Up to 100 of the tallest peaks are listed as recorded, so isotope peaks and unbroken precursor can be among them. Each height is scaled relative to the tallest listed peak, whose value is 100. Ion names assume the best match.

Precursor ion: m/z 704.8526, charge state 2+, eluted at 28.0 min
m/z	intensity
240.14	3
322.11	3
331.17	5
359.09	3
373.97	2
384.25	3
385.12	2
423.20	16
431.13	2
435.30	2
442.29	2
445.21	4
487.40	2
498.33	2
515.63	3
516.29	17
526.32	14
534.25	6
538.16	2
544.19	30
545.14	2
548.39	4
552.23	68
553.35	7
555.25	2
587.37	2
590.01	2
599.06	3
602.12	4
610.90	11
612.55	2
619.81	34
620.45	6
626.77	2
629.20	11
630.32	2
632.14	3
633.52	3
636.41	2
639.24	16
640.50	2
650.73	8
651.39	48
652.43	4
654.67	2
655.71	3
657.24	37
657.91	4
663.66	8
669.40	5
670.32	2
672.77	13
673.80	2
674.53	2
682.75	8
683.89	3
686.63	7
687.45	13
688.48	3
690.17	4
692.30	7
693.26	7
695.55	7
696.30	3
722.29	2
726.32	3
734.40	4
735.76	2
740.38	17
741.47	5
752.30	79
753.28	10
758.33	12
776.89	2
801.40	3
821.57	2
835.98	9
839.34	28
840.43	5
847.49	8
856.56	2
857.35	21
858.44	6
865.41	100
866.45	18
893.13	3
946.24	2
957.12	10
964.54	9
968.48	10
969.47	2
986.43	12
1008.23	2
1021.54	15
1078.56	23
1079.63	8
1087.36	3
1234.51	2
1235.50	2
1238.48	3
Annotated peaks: 322.11 y2 +M(ox)R, 423.20 y3 +T, 552.23 y4 +E, 651.39 y5 +V, 752.30 y6 +T, 865.41 y7 +L, 964.54 y8 +V, 1021.54 y9 +G, 1078.56 y10 +G, 1238.48 y11 +C(cam), 619.81 y11++, 331.17 b3 +GLC(cam), 445.21 b5 +GG, 544.19 b6 +V, 657.24 b7 +L, 758.33 b8 +T, 857.35 b9 +V, 986.43 b10 +E, 1234.51 b12 +TM(ox), 534.25 y4-H2O, 734.40 y6-H2O, 610.90 y11-H2O++, 639.24 b7-H2O, 740.38 b8-H2O, 839.34 b9-H2O, 968.48 b10-H2O, 545.14 b6 iso1, 553.35 y4 iso1, 652.43 y5 iso1, 741.47 b8-H2O iso1, 753.28 y6 iso1, 840.43 b9-H2O iso1, 858.44 b9 iso1, 866.45 y7 iso1, 969.47 b10-H2O iso1, 1079.63 y10 iso1
Best hit: GLC(cam)GGVLTVETM(ox)R
Estimated confidence: 99%
Alternative assignments: none
Modifications: carbamidomethylation on C3 and oxidation on M12; Theoretical neutral mass: 1407.6850 Da; Explained intensity: 71%; Bonds covered: 11 of 12; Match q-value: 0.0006; Protein: Cytosolic nonspecific dipeptidase, putative (Tb10.389.1480, Q389B7); Protein positions: 210-222; Order not shown by the fragments: G1-L2

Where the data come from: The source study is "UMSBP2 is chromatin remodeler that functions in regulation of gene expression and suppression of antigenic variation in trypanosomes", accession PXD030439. Origin (species): Trypanosoma brucei. Sample details: material: cell lysate; treatment: affinity pull-down with TbUMSBP2 bait; extract: high-salt eluate, SDS-PAGE gel band, tryptic digest. Digestion of the proteins employed trypsin. Instrument: LTQ Orbitrap; fragmentation: CID. Expect fragment mass errors of up to 0.5 m/z.